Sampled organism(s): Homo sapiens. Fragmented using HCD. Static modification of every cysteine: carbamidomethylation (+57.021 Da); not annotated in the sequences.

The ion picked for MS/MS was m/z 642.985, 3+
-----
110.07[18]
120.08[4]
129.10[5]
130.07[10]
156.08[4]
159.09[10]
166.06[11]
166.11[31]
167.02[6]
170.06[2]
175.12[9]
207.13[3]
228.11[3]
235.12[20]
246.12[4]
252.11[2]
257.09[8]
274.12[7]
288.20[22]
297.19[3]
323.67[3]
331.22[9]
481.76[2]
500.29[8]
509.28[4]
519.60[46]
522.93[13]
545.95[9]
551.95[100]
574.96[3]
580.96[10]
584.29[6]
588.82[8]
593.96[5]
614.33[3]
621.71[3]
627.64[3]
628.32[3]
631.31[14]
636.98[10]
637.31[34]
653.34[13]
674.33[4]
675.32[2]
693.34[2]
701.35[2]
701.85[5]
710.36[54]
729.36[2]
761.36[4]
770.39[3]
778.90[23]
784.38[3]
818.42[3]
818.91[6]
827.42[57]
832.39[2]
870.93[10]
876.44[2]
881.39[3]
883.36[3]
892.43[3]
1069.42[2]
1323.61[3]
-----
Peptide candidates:
1. WSPHNETILASSGTDRR	high, 99%
Elemental formula: C81H127N27O28
Bond coverage: 9 of 16
Order not shown by the fragments: T7-I8, L9-D15
Ion assignments:
110.07,imm. H
159.09,imm. W
166.11,y2 2+
175.12,y1
207.13,internal-PH-CO
235.12,internal-PH
246.12,a2
252.11,internal-HN
274.12,b2
331.22,y2
481.76,y9 2+
519.60,y14 3+
551.95,y15 3+
580.96,y16 3+
588.82,y11 2+
636.98,prec-H2O 3+
637.31,prec-NH3 3+
653.34,y12 2+
701.35,y13-H2O 2+
701.85,y13-NH3 2+
710.36,y13 2+
770.39,y14-NH3 2+
778.90,y14 2+
818.42,y15-H2O 2+
818.91,y15-NH3 2+
827.42,y15 2+
832.39,y8-NH3
870.93,y16 2+